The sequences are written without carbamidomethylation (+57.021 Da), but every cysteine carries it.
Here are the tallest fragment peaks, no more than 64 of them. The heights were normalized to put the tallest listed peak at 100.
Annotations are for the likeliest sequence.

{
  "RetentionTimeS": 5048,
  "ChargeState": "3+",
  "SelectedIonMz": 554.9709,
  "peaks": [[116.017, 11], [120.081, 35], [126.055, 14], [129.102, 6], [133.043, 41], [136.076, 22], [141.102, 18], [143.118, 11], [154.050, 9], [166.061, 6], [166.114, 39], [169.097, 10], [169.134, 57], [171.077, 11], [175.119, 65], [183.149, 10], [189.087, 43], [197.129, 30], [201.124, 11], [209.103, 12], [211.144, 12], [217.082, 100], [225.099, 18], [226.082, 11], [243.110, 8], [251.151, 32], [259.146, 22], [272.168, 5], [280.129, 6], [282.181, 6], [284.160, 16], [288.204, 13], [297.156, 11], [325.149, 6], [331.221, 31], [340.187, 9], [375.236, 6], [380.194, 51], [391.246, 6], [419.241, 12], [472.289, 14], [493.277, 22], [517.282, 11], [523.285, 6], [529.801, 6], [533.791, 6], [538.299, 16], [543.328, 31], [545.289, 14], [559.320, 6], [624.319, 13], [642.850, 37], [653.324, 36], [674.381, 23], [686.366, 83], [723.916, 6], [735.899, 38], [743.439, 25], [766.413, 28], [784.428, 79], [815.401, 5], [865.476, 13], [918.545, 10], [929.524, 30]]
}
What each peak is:
y1: 175.119
y3: 375.236
y5: 543.328
y5 2+: 272.168
y7: 743.439
y8: 929.524
y9 2+: 533.791
y12 2+: 674.381
y13 2+: 723.916
b2: 217.082
b14-H2O 2+: 735.899
a2: 189.087
int(PLA): 282.181
int(PLAH): 419.241
Hits:
* SEVPLAHWSLPAVTR (0.99)
Modifications: none
Formula: C76H119N21O21
Calculated monoisotopic mass: 1661.8889 Da
Share of listed intensity explained: 28%
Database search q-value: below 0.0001
From protein: Uncharacterized protein (Pden_2217, A1B465)
Position in protein: 43-57
Species: Paracoccus denitrificans

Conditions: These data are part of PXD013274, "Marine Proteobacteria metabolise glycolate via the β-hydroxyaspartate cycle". Species of origin: Paracoccus denitrificans PD1222. Sample details: strain: PD1222; material: cells; time: mid-exponential phase; extract: SDS lysate, tryptic peptides (SP3). For digestion, trypsin was used. MS instrument: Q Exactive.